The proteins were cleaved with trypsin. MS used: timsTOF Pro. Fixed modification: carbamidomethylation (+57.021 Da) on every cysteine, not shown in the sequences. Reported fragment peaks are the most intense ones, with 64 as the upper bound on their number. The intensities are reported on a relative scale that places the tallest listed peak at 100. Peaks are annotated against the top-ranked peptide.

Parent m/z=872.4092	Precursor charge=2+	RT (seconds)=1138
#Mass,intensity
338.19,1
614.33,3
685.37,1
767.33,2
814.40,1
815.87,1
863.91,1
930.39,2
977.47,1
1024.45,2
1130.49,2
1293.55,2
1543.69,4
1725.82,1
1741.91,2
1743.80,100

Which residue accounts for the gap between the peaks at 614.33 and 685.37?
Taking the difference yields 71.04, in agreement with alanine (A), residue mass 71.04.

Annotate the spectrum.
y7+ 767.33
y8+ +Y 930.39
y10+ +AE 1130.49
y11+ +Y 1293.55
y13+ +HI 1543.69
y14++ +S 815.87
b3+ +LSH 338.19
b5+ +IY 614.33
b6+ +A 685.37
b7+ +E 814.40
b8+ +Y 977.47
prec+ 1743.80

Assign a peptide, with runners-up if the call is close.
1. LSHIYAEYGADYADR	confident, 99%

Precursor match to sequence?
The error is +7.9 ppm relative to the theoretical m/z of 872.4023.

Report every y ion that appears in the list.
y7, y8, y10, y11, y13 and y14.

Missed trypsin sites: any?
No missed cleavages.

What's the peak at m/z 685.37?
The peak at m/z 685.37 comes from b6+, that is, the first 6 residues (LSHIYA), charge 1+.